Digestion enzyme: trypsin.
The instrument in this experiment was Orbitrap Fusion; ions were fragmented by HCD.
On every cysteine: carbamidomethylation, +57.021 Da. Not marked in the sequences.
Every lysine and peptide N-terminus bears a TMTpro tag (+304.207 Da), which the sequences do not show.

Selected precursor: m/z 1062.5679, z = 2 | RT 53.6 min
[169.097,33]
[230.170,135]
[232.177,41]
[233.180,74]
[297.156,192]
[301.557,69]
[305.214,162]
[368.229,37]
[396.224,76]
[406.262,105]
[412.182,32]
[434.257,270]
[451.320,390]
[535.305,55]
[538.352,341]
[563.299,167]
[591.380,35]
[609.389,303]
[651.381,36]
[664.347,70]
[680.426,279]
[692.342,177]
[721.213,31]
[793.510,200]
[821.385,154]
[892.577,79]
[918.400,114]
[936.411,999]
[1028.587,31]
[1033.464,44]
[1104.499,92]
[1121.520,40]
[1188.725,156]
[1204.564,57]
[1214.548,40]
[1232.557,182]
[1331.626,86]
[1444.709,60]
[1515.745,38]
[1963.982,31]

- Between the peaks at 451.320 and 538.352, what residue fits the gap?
  For a gap of 87.032, the match is serine (S), with residue mass 87.032.

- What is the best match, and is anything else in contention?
  1. EEEEDPAQVLAASK: 0.99

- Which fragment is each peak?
  * 451.320 = y1+
* 538.352 = y2+
* 609.389 = y3+
* 680.426 = y4+
* 793.510 = y5+
* 892.577 = y6+
* 1188.725 = y9+
* 434.257 = b1+
* 563.299 = b2+
* 692.342 = b3+
* 821.385 = b4+
* 936.411 = b5+
* 1033.464 = b6+
* 1104.499 = b7+
* 1232.557 = b8+
* 1331.626 = b9+
* 1444.709 = b10+
* 1515.745 = b11+
* 591.380 = y3-H2O+
* 918.400 = b5-H2O+
* 1214.548 = b8-H2O+
* 406.262 = a1+
* 535.305 = a2+
* 664.347 = a3+
* 1204.564 = a8+
* 169.097 = int. PA
* 297.156 = int. PAQ
* 396.224 = int. PAQV
* 412.182 = int. DPAQ
* 305.214 = tag ion

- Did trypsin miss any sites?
  Missed sites: 0.